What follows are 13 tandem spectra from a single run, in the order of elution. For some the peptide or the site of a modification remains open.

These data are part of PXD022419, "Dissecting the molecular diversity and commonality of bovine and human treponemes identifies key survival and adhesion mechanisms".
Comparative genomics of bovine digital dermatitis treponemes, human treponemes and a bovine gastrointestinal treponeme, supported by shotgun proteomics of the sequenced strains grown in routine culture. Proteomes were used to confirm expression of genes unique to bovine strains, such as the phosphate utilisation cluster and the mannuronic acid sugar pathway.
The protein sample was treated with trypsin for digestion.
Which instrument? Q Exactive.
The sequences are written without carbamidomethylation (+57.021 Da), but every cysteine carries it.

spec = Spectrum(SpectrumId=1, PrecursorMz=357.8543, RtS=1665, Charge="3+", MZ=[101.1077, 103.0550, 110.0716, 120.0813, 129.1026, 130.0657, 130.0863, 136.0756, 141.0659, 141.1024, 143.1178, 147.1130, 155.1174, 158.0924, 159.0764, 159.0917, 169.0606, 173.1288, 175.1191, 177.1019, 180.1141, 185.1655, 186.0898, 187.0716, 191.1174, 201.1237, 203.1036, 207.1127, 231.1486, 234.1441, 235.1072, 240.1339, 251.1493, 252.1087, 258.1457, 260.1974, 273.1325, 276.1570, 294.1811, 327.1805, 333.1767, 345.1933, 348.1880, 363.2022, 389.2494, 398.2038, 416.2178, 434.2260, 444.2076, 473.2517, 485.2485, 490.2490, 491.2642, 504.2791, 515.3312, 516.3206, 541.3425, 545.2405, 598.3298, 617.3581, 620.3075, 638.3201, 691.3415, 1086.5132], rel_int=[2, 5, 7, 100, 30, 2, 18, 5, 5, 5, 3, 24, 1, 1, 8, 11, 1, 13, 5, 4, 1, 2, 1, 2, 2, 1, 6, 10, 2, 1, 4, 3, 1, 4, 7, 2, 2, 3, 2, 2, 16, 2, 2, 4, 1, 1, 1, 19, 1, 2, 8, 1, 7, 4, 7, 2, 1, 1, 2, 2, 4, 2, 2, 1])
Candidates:
- KSFAGFTGEK 99%
Precursor error: +1.3 ppm; Matched intensity: 67%; From protein: Glutathione peroxidase (TPE_0857, S5ZYX8); Location: 113-122; Observed mass: 1070.541 Da
Peak identities: {"101.1077": "a1", "120.0813": "F immonium", "129.1026": "y1-H2O", "130.0657": "y2-NH3^2", "130.0863": "y1-NH3", "141.0659": "int. TG-H2O", "147.1130": "y1", "159.0764": "int. TG", "169.0606": "int. GE-H2O", "187.0716": "int. GE", "207.1127": "int. SF-CO", "235.1072": "int. SF", "258.1457": "y2-H2O", "276.1570": "y2", "333.1767": "y3", "345.1933": "b3-H2O", "363.2022": "b3", "416.2178": "y4-H2O", "434.2260": "y4", "473.2517": "b5-H2O", "491.2642": "b5", "638.3201": "b6", "691.3415": "y7-H2O"}

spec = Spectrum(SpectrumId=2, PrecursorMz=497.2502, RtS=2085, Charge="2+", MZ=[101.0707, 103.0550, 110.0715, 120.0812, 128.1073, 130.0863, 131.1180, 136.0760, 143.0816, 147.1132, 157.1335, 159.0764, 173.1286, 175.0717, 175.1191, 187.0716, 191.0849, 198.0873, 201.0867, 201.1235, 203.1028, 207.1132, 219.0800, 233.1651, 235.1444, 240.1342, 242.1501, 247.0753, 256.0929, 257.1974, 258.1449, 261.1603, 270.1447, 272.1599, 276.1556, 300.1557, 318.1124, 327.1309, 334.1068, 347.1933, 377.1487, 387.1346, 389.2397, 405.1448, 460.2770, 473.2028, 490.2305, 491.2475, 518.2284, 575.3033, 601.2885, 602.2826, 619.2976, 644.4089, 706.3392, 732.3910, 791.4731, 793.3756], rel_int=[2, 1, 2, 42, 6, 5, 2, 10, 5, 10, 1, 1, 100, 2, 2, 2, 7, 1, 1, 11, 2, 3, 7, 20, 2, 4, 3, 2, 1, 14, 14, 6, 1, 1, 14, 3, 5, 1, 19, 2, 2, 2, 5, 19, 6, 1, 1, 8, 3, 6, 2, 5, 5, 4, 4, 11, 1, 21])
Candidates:
- SLSMDAIEK 99%
Precursor error: +1.0 ppm; Matched intensity: 59%; From protein: Transketolase (tkt, S6A4J8); Location: 47-55; Observed mass: 992.486 Da
Peak identities: {"130.0863": "y1-NH3", "147.1132": "y1", "159.0764": "int. DA-CO", "173.1286": "a2", "187.0716": "int. DA", "191.0849": "int. SM-CO", "201.1235": "b2", "219.0800": "int. SM", "247.0753": "int. MD", "258.1449": "y2-H2O", "270.1447": "b3-H2O", "276.1556": "y2", "300.1557": "int. DAI", "318.1124": "int. MDA", "334.1068": "int. SMD", "389.2397": "y3", "405.1448": "int. SMDA", "460.2770": "y4", "575.3033": "y5", "706.3392": "y6", "793.3756": "y7"}

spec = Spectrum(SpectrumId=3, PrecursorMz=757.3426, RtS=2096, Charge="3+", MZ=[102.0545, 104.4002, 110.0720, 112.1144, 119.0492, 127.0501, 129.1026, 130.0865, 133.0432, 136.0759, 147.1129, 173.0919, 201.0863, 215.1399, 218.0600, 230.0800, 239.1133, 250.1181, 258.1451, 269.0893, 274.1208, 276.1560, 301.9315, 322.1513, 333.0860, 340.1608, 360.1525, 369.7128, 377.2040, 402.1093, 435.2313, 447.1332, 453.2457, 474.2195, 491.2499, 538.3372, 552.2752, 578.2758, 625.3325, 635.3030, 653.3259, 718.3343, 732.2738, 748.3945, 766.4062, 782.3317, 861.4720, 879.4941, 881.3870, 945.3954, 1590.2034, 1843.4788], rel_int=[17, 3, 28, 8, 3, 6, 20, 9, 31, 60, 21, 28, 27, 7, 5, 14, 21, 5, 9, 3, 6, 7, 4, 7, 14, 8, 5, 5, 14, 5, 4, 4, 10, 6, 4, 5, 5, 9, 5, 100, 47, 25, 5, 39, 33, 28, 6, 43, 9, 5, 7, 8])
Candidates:
- AEITHTIICGDNYM(ox)GSNTEK 99%
Precursor error: +3.0 ppm; Matched intensity: 89%; From protein: Betaine reductase complex component B subunitgamma (TPE_0062, S5ZRD6); Location: 44-63; Observed mass: 2269.006 Da
Peak identities: {"102.0545": "E immonium", "110.0720": "H immonium", "129.1026": "y1-H2O", "130.0865": "y1-NH3", "133.0432": "C(cam) immonium", "136.0759": "Y immonium", "147.1129": "y1", "173.0919": "a2", "201.0863": "b2", "215.1399": "int. IT", "218.0600": "int. CG", "239.1133": "int. TH", "258.1451": "y2-H2O", "274.1208": "int. IC", "276.1560": "y2", "322.1513": "int. THT-H2O", "333.0860": "int. CGD", "340.1608": "int. THT", "360.1525": "int. GSNT", "377.2040": "y3", "453.2457": "int. ITHT", "474.2195": "y4-NH3", "491.2499": "y4", "552.2752": "b5", "578.2758": "y5", "625.3325": "a6", "635.3030": "y6", "653.3259": "b6", "718.3343": "y7-CH4SO", "748.3945": "b7-H2O", "766.4062": "b7", "782.3317": "y7", "861.4720": "b8-H2O", "879.4941": "b8", "881.3870": "b16-H2O^2", "945.3954": "y8"}

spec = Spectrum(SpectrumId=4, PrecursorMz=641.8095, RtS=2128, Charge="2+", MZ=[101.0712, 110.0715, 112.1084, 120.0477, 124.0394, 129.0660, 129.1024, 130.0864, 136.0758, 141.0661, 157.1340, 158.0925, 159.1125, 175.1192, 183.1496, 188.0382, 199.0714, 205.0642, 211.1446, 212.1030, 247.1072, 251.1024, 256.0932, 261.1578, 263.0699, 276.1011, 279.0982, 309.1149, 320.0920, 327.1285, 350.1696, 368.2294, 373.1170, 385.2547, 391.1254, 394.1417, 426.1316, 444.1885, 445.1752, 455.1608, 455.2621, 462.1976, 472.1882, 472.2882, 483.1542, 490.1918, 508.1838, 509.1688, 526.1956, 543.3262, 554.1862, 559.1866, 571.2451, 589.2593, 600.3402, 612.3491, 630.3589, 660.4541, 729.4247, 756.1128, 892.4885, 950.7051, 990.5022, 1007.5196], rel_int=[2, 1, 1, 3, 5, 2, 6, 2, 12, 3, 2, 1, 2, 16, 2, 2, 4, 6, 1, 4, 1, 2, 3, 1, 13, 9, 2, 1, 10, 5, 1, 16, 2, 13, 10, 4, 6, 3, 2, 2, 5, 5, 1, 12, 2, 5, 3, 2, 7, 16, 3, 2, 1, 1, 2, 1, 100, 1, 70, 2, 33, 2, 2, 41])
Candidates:
- AGM(ox)DYVSASPLR 55%
- SGMDYVSASPLR 45%
Different peptides fit this precursor.
Observed mass: 1281.604 Da
Peak identities, taking the likeliest candidate: {"101.0712": "a2", "129.0660": "b2", "136.0758": "Y immonium", "158.0925": "y1-NH3", "175.1192": "y1", "183.1496": "int. PL-CO", "205.0642": "int. GM(ox)", "211.1446": "int. PL", "212.1030": "b3-CH4SO", "251.1024": "int. DY-CO", "263.0699": "int. M(ox)D", "276.1011": "b3", "279.0982": "int. DY", "320.0920": "int. GM(ox)D", "327.1285": "b4-CH4SO", "350.1696": "int. YVS", "368.2294": "y3-NH3", "373.1170": "b4-H2O", "385.2547": "y3", "391.1254": "b4", "426.1316": "int. M(ox)DY", "455.2621": "y4-NH3", "472.2882": "y4", "483.1542": "int. GM(ox)DY", "490.1918": "b5-CH4SO", "526.1956": "a5", "543.3262": "y5", "554.1862": "b5", "589.2593": "b6-CH4SO", "612.3491": "y6-H2O", "630.3589": "y6", "729.4247": "y7", "892.4885": "y8", "1007.5196": "y9"}

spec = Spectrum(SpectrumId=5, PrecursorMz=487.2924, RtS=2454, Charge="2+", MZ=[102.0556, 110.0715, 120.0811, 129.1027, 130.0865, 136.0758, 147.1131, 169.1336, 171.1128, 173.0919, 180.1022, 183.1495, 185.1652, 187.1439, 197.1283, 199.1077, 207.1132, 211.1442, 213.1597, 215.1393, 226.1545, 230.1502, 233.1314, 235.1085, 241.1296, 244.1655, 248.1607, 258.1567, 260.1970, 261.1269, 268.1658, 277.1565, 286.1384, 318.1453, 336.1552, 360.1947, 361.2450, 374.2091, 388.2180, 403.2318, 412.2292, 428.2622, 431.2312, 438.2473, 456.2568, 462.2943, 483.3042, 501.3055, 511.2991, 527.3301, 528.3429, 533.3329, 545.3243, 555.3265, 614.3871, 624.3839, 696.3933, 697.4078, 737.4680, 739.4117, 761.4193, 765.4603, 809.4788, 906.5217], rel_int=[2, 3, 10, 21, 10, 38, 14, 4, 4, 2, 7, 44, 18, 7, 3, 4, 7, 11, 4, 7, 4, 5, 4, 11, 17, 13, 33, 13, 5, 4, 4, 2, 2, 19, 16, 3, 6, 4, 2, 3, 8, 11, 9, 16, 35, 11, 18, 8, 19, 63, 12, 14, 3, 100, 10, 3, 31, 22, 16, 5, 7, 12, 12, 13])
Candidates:
- VLM(ox)ILGSPK 90%
Precursor error: +2.5 ppm; Matched intensity: 13%; From protein: Iron compound ABC transporter periplasmic iron compound-binding protein (TPE_0067, S5ZRD8); Location: 179-187; Observed mass: 972.570 Da
Peak identities: {"129.1027": "y1-H2O", "130.0865": "y1-NH3", "147.1131": "y1", "185.1652": "a2", "213.1597": "b2", "226.1545": "y2-H2O", "244.1655": "y2", "360.1947": "b3", "388.2180": "y4", "501.3055": "y5", "614.3871": "y6", "761.4193": "y7"}
Likely co-fragmented peptide: TRPTVPIYATITK (3+), giving y2 248.1607, b2 258.1567, y3 361.2450, b4 456.2568, y4 462.2943, y5 533.3329, b5 555.3265, y6 696.3933, b7 765.4603, y7 809.4788

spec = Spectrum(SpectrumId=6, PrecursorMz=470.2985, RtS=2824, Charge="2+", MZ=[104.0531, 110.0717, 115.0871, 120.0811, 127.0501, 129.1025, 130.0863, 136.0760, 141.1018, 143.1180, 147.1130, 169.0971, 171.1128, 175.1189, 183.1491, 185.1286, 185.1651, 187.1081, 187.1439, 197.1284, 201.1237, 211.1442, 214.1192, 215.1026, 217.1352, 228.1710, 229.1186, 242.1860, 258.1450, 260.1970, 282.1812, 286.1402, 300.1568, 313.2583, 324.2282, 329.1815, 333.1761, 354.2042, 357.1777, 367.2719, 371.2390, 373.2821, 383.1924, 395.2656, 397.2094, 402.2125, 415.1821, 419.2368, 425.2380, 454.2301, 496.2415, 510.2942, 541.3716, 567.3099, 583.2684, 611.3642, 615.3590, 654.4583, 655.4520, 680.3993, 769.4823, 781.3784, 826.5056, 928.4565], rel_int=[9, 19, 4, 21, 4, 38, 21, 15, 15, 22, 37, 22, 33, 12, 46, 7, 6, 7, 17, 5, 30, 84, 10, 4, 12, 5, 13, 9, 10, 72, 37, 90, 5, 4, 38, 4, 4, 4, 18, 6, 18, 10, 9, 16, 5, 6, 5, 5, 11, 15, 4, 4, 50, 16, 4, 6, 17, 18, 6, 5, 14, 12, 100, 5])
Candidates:
- IGDIAPLLK 99%
Precursor error: +2.5 ppm; Matched intensity: 75%; From protein: DHH super, subfamily 1 (TPE_2315, S6A915); Location: 106-114; Observed mass: 938.582 Da
Peak identities: {"129.1025": "y1-H2O", "130.0863": "y1-NH3", "141.1018": "int. AP-CO", "143.1180": "a2", "147.1130": "y1", "169.0971": "int. AP", "171.1128": "b2", "183.1491": "int. PL-CO", "185.1286": "int. IA", "201.1237": "int. DI-CO", "211.1442": "int. PL", "229.1186": "int. DI", "242.1860": "y2-H2O", "258.1450": "a3", "260.1970": "y2", "282.1812": "int. IAP", "286.1402": "b3", "300.1568": "int. DIA", "324.2282": "int. PLL", "357.1777": "int. GDIA", "373.2821": "y3", "395.2656": "int. IAPL", "397.2094": "int. DIAP", "541.3716": "y5", "567.3099": "b6", "654.4583": "y6", "680.3993": "b7", "769.4823": "y7", "826.5056": "y8"}

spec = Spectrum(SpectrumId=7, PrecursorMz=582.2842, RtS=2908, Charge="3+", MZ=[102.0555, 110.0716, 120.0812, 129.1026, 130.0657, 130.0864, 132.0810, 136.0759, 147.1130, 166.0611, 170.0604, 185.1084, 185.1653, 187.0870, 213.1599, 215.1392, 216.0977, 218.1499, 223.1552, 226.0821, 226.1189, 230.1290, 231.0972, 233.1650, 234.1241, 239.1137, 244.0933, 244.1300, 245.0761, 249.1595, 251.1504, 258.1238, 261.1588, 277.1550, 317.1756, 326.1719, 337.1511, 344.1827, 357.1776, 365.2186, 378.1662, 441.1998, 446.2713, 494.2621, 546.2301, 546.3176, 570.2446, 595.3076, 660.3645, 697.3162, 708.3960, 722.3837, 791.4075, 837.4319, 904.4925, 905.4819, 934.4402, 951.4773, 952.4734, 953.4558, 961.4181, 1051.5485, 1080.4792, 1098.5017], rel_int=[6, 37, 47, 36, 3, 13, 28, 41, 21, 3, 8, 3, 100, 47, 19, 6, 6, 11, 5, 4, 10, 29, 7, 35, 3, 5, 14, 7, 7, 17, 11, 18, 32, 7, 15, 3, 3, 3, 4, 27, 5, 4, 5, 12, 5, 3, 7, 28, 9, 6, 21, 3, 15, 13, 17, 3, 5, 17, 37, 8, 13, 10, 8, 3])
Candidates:
- AWYILHTYSGYENK 90%
Precursor error: +2.9 ppm; Matched intensity: 33%; From protein: Transcription termination/antitermination protein NusG (nusG, S6A7Z4); Location: 4-17; Observed mass: 1743.831 Da
Peak identities: {"102.0555": "E immonium", "110.0716": "H immonium", "129.1026": "y1-H2O", "130.0864": "y1-NH3", "136.0759": "Y immonium", "147.1130": "y1", "187.0870": "y3-NH3^2", "230.1290": "a2", "244.1300": "y2-NH3", "258.1238": "b2", "261.1588": "y2", "697.3162": "y6", "961.4181": "y8", "1080.4792": "y9-H2O", "1098.5017": "y9"}

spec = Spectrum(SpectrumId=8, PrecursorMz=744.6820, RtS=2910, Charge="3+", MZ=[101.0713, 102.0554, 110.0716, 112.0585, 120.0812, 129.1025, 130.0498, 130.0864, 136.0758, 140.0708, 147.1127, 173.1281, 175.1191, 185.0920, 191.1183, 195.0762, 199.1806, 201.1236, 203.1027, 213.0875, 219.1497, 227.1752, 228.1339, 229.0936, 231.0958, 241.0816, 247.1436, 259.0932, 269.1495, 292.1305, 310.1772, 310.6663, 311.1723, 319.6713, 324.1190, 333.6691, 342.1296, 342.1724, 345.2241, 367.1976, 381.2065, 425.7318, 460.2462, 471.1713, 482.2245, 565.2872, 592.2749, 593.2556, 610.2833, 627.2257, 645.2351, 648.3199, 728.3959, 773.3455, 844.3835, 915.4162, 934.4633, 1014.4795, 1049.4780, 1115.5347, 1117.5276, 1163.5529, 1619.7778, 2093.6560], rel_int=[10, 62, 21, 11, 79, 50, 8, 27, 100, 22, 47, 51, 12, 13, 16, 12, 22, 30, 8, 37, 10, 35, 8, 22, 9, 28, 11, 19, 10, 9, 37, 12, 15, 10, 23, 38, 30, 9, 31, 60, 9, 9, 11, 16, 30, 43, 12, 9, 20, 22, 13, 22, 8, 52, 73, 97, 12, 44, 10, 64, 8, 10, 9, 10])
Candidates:
- ETEESSINNITVAAYQDGYK 99%
Precursor error: +0.5 ppm; Matched intensity: 64%; From protein: Lipoprotein (TPE_0614, S5ZSP2); Location: 303-322; Observed mass: 2231.024 Da
Peak identities: {"101.0713": "Q immonium", "102.0554": "a1", "129.1025": "y1-H2O", "130.0864": "y1-NH3", "136.0758": "Y immonium", "147.1127": "y1", "173.1281": "int. SI-CO", "201.1236": "int. SI", "203.1027": "a2", "213.0875": "b2-H2O", "228.1339": "int. IN", "229.0936": "int. NN", "231.0958": "b2", "241.0816": "int. EE-H2O", "259.0932": "int. EE", "292.1305": "int. YQ", "310.1772": "y2", "342.1296": "b3-H2O", "367.1976": "y3", "471.1713": "b4-H2O", "482.2245": "y4", "592.2749": "y5-H2O", "593.2556": "y5-NH3", "610.2833": "y5", "645.2351": "b6-H2O", "773.3455": "y6", "844.3835": "y7", "915.4162": "y8", "1014.4795": "y9", "1115.5347": "y10"}

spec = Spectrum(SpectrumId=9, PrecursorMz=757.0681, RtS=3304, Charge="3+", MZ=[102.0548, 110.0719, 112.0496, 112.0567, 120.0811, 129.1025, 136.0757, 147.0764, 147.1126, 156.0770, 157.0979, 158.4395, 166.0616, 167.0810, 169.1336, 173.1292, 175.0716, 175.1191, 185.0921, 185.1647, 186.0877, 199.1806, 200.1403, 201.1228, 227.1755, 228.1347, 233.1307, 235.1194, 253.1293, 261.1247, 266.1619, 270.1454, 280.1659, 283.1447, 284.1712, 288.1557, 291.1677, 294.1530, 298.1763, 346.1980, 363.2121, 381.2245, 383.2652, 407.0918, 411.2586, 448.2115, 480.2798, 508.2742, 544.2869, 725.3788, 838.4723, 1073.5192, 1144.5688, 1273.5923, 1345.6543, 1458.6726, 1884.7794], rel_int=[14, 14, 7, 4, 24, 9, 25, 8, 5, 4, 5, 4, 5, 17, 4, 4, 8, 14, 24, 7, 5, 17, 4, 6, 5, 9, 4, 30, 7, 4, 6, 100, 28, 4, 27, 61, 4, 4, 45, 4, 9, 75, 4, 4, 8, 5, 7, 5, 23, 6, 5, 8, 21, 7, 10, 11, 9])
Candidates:
- SSIIPSLLNAEASSANAVYPHK 90%
Precursor error: +3.3 ppm; Matched intensity: 82%; From protein: Phenylalanine--tRNA ligase beta subunit (pheT, S6A2U5); Location: 446-467; Observed mass: 2268.182 Da
Peak identities: {"102.0548": "E immonium", "110.0719": "H immonium", "129.1025": "y1-H2O", "136.0757": "Y immonium", "147.0764": "a2", "147.1126": "y1", "157.0979": "int. PS-CO", "167.0810": "int. PS-H2O", "173.1292": "int. SI-CO", "175.0716": "b2", "185.0921": "int. PS", "186.0877": "int. NA", "199.1806": "int. II-CO", "200.1403": "int. LN-CO", "201.1228": "int. SI", "227.1755": "int. II", "228.1347": "int. LN", "235.1194": "int. PH", "261.1247": "int. YP", "266.1619": "y2-H2O", "270.1454": "b3-H2O", "280.1659": "int. IPS-H2O", "284.1712": "y2", "288.1557": "b3", "298.1763": "int. IPS", "363.2121": "y3-H2O", "381.2245": "y3", "411.2586": "int. SIIP", "480.2798": "b5-H2O", "544.2869": "y4", "1073.5192": "y10", "1144.5688": "y11", "1273.5923": "y12", "1458.6726": "y14"}

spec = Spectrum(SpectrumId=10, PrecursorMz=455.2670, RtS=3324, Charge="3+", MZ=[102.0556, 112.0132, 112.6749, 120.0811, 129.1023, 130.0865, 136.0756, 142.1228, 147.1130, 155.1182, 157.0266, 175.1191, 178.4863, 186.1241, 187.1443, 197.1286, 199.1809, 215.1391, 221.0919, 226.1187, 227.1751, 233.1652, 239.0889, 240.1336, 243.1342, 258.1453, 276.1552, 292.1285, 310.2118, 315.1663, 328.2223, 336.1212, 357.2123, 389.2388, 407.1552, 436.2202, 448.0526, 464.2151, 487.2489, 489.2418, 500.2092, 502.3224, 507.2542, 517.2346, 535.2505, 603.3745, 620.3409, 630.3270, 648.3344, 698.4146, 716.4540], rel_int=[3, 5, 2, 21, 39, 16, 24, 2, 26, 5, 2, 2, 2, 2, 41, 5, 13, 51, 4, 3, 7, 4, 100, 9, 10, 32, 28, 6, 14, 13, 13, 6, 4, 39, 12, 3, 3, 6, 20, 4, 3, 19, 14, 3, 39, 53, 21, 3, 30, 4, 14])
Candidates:
- KDGYALITLLEK 99%
Precursor error: +2.4 ppm; Matched intensity: 74%; From protein: Carbamate kinase (arcC, S6A0G4); Location: 284-295; Observed mass: 1362.779 Da
Peak identities: {"102.0556": "E immonium", "129.1023": "y1-H2O", "130.0865": "y1-NH3", "136.0756": "Y immonium", "147.1130": "y1", "187.1443": "int. IT-CO", "197.1286": "int. IT-H2O", "199.1809": "int. LI-CO", "215.1391": "int. IT", "221.0919": "int. GY", "226.1187": "b2-H2O", "227.1751": "int. LI", "243.1342": "int. LE", "258.1453": "y2-H2O", "276.1552": "y2", "292.1285": "int. GYA", "310.2118": "int. LIT-H2O", "328.2223": "int. LIT", "336.1212": "int. DGY", "389.2388": "y3", "407.1552": "int. DGYA", "436.2202": "a4", "464.2151": "b4", "502.3224": "y4", "507.2542": "a5", "517.2346": "b5-H2O", "535.2505": "b5", "603.3745": "y5", "620.3409": "a6", "630.3270": "b6-H2O", "648.3344": "b6", "716.4540": "y6"}

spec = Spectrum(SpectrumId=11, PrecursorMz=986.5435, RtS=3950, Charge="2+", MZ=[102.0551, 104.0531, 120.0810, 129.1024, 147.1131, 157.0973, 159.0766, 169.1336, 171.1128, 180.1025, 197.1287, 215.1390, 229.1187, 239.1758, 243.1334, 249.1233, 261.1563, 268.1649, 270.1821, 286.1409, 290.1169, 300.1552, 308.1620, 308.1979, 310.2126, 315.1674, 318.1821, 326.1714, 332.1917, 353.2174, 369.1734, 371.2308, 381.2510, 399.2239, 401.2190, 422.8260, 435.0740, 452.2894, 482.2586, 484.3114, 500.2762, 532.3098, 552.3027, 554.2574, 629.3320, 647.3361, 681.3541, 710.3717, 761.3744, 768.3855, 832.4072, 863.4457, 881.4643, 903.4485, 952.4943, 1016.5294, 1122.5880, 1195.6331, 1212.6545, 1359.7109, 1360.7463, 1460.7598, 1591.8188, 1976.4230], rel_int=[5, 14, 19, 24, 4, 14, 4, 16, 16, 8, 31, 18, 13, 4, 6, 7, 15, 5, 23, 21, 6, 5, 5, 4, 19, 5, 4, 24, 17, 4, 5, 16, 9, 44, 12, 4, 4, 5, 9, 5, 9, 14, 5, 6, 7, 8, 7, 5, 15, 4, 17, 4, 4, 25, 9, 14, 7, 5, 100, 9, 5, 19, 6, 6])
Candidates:
- LGVEITFPVIAANDSIANK 99%
Precursor error: +2.4 ppm; Matched intensity: 73%; From protein: Peroxiredoxin (TPE_2589, S6A545); Location: 110-128; Observed mass: 1971.072 Da
Peak identities: {"102.0551": "E immonium", "120.0810": "F immonium", "129.1024": "y1-H2O", "147.1131": "y1", "157.0973": "int. GV", "169.1336": "int. PV-CO", "171.1128": "b2", "197.1287": "int. PV", "215.1390": "int. IT", "229.1187": "int. VE", "243.1334": "int. EI", "249.1233": "int. TF", "261.1563": "y2", "270.1821": "b3", "286.1409": "int. GVE", "310.2126": "int. PVI", "315.1674": "y3-NH3", "332.1917": "y3", "371.2308": "a4", "381.2510": "int. PVIA", "399.2239": "b4", "532.3098": "y5", "629.3320": "y6-H2O", "647.3361": "y6", "761.3744": "y7", "832.4072": "y8", "903.4485": "y9", "1016.5294": "y10", "1195.6331": "y12-NH3", "1212.6545": "y12", "1359.7109": "y13", "1460.7598": "y14"}
Likely co-fragmented peptide: TGMLATNYAVELSAEYLK (2+), giving b2 159.0766, b3 290.1169, y4 552.3027, y6 710.3717, y8 952.4943

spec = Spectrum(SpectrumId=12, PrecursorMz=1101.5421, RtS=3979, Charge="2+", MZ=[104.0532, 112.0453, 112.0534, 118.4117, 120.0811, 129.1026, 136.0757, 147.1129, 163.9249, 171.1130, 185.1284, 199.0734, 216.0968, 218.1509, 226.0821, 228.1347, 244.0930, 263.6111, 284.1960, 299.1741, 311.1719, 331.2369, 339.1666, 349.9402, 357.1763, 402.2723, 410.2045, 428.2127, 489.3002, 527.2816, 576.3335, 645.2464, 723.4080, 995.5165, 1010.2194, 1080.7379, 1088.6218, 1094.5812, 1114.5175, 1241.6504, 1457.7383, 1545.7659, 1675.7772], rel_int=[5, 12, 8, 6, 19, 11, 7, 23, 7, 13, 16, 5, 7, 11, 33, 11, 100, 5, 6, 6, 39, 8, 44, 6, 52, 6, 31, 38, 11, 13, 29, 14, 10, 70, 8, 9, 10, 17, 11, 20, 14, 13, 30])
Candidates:
- ENIAVMSTDFVGSQFSSALAK 99%
Precursor error: +1.0 ppm; Matched intensity: 80%; From protein: Protein-export membrane protein SecF (secF, S6A921); Location: 213-233; Observed mass: 2201.070 Da
Peak identities: {"104.0532": "M immonium", "120.0811": "F immonium", "129.1026": "y1-H2O", "147.1129": "y1", "171.1130": "int. AV", "185.1284": "int. IA", "216.0968": "a2", "218.1509": "y2", "226.0821": "b2-H2O", "228.1347": "int. NI", "244.0930": "b2", "284.1960": "int. IAV", "331.2369": "y3", "339.1666": "b3-H2O", "357.1763": "b3", "402.2723": "y4", "410.2045": "b4-H2O", "428.2127": "b4", "489.3002": "y5", "527.2816": "b5", "576.3335": "y6", "723.4080": "y7", "995.5165": "y10", "1094.5812": "y11", "1241.6504": "y12", "1457.7383": "y14", "1675.7772": "y16"}

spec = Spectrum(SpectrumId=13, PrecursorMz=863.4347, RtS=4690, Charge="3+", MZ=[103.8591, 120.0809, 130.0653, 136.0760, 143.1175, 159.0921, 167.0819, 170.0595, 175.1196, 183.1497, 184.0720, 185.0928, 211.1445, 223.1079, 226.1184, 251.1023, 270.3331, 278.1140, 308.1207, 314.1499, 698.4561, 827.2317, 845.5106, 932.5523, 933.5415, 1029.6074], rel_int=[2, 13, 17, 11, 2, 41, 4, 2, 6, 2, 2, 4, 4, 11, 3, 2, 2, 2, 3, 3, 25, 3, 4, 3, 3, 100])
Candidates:
- SYGSQEIMYNSWLPSFPLTIVR 90%
Precursor error: +1.6 ppm; Matched intensity: 86%; From protein: Serine protease (TPE_0763, S6A859); Location: 308-329; Observed mass: 2587.282 Da
Peak identities: {"120.0809": "F immonium", "136.0760": "Y immonium", "159.0921": "W immonium", "167.0819": "int. PS-H2O", "175.1196": "y1", "183.1497": "int. LP-CO", "185.0928": "int. PS", "211.1445": "int. LP", "223.1079": "a2", "251.1023": "b2", "278.1140": "int. YN", "308.1207": "b3", "698.4561": "y6", "845.5106": "y7", "932.5523": "y8", "1029.6074": "y9"}